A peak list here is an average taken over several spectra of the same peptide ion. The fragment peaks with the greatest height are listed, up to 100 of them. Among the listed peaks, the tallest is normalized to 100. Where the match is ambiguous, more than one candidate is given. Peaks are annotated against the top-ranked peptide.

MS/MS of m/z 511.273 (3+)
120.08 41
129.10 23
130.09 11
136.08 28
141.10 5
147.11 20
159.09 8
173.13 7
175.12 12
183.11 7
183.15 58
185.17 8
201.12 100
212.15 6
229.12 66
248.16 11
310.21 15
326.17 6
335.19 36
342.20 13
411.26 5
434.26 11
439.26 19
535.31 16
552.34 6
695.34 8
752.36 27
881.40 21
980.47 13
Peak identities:
m/z 147.11: y1
m/z 248.16: y2
m/z 335.19: y3
m/z 434.26: y4
m/z 535.31: y5
m/z 695.34: y6
m/z 752.36: y7
m/z 881.40: y8
m/z 980.47: y9
m/z 229.12: b2
m/z 342.20: b3
m/z 439.26: b4
m/z 552.34: b5
m/z 129.10: y1-H2O
m/z 130.09: y1-NH3
m/z 201.12: a2
m/z 411.26: a4
m/z 310.21: int. PLV
Match: DLLPLVEGC(+57.02)TVSTK (0.99)
Mods: carbamidomethylation on C9; Chemical formula: C66H114N16O23S; Calculated mass: 1530.7963 Da; Intensity explained: 69%; Bond coverage: 12 of 13; From protein: ATP-dependent protease ATPase subunit HslU (hslU, P0A6H5); Organism: Escherichia coli

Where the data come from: The sample was taken from Escherichia coli. Fragmentation was carried out by HCD.